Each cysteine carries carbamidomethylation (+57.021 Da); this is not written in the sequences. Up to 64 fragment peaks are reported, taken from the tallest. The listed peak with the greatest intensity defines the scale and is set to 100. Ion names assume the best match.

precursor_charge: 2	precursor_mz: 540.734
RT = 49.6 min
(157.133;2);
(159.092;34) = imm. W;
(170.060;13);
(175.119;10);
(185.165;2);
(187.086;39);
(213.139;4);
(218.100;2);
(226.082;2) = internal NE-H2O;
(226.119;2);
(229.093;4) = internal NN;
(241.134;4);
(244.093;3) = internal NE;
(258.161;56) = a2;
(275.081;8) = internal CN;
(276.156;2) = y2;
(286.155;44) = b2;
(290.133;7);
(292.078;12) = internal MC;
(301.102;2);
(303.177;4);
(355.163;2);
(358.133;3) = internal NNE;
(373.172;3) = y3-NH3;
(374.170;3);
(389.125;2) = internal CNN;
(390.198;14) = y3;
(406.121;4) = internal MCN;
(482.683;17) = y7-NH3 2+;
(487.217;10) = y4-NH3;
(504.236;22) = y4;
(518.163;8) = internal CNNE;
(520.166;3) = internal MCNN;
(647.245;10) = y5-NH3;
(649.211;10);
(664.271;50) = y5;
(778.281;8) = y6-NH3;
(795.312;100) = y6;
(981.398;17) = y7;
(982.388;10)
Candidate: VWMCNNEK
ID confidence: 99%
Modified residues: only the fixed ones
Formula: C45H69N13O14S2
Calculated monoisotopic mass: 1079.4528 Da
Share of listed intensity explained: 79%
Bond coverage: 6 of 7
Protein: Murein endopeptidase (mepA, Q5LWS6)
Residues: 194-201
Organism: Ruegeria pomeroyi
Observed mass: 1079.453 Da
Order not fixed by the main ion series: E7-K8

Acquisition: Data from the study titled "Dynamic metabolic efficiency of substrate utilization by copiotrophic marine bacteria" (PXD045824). Organisms in this study: Alteromonas macleodii and Ruegeria pomeroyi DSS-3. Recorded for this sample: strain: DSS-3; material: cells; medium: acetate. Digest: trypsin. Mass spectrometer used: Orbitrap Fusion.